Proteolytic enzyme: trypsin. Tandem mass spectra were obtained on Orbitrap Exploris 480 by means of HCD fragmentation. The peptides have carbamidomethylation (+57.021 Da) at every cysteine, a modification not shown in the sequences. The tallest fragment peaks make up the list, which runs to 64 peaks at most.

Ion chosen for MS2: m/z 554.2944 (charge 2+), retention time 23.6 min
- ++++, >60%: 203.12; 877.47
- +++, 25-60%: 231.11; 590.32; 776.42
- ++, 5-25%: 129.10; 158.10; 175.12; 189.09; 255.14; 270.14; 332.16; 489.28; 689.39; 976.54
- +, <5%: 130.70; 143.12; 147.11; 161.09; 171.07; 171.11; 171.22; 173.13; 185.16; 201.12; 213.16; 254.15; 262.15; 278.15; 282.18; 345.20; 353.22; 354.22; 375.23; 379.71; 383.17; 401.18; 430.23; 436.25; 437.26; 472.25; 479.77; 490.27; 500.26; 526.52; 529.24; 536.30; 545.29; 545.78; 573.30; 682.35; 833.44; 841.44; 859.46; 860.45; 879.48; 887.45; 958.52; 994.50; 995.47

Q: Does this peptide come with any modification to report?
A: No, none.

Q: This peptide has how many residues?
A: Residues: 10.

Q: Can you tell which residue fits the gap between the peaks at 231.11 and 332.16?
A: The gap amounts to 101.05; the matching residue is threonine (T) at residue mass 101.05.

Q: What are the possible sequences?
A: MVTSVTNLSR
P(correct): 0.99

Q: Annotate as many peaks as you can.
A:
  175.12 y1
  262.15 y2
  375.23 y3
  489.28 y4
  590.32 y5
  689.39 y6
  345.20 y6 2+
  776.42 y7
  877.47 y8
  976.54 y9
  231.11 b2
  332.16 b3
  472.25 y4-NH3
  573.30 y5-NH3
  379.71 y7-H2O 2+
  859.46 y8-H2O
  860.45 y8-NH3
  430.23 y8-H2O 2+
  958.52 y9-H2O
  479.77 y9-H2O 2+
  401.18 b4-H2O
  203.12 a2
  545.29 precursor-H2O 2+
  545.78 precursor-NH3 2+
  161.09 internal-TS-CO
  171.07 internal-TS-H2O
  173.13 internal-VT-CO
  189.09 internal-TS
  201.12 internal-VT

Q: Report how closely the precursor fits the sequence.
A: m/z calculated: 554.2950. Resulting error: -1.0 ppm.

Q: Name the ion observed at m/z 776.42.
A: The ion y7 gives the peak at m/z 776.42; it corresponds to the last 7 residues (SVTNLSR), charge 1+.